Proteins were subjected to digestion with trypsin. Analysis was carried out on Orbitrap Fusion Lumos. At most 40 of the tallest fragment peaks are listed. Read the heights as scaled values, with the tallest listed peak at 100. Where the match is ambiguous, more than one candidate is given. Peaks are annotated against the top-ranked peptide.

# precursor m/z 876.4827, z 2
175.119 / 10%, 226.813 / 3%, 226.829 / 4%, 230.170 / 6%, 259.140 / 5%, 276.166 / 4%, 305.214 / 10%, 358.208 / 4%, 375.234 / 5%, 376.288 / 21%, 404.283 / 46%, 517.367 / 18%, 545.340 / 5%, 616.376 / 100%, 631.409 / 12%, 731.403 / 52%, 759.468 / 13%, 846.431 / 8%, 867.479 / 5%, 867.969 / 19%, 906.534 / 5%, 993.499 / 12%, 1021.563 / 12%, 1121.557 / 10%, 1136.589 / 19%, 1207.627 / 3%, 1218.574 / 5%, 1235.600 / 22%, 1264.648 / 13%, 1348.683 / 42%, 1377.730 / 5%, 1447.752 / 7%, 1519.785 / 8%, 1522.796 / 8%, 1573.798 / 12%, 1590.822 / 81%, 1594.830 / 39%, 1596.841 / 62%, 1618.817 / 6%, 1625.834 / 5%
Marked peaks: 175.119 -> y1 +R, 276.166 -> y2 +T, 375.234 -> y3 +V, 545.340 -> y5 +GI, 616.376 -> y6 +A, 731.403 -> y7 +D, 846.431 -> y8 +D, 993.499 -> y9 +F, 1121.557 -> y10 +Q, 1235.600 -> y11 +N, 1348.683 -> y12 +L, 404.283 -> b1 +[TMTpro]-V, 517.367 -> b2 +L, 631.409 -> b3 +N, 759.468 -> b4 +Q, 906.534 -> b5 +F, 1021.563 -> b6 +D, 1136.589 -> b7 +D, 1207.627 -> b8 +A, 1264.648 -> b9 +G, 1377.730 -> b10 +I, 259.140 -> y2-NH3, 358.208 -> y3-NH3, 1218.574 -> y11-NH3, 376.288 -> a1, 867.479 -> p-H2O++, 867.969 -> p-NH3++, 305.214 -> whole tag
Putative peptide: [TMTpro]-VLNQFDDAGIVTR (99%)
PTMs: a TMTpro tag on the N-terminus; Monoisotopic mass: 1750.9538 Da; Mass error: -1.7 ppm; Share of listed intensity explained: 67%; Bond coverage: 12 of 12; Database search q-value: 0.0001; Neutral mass: 1750.951 Da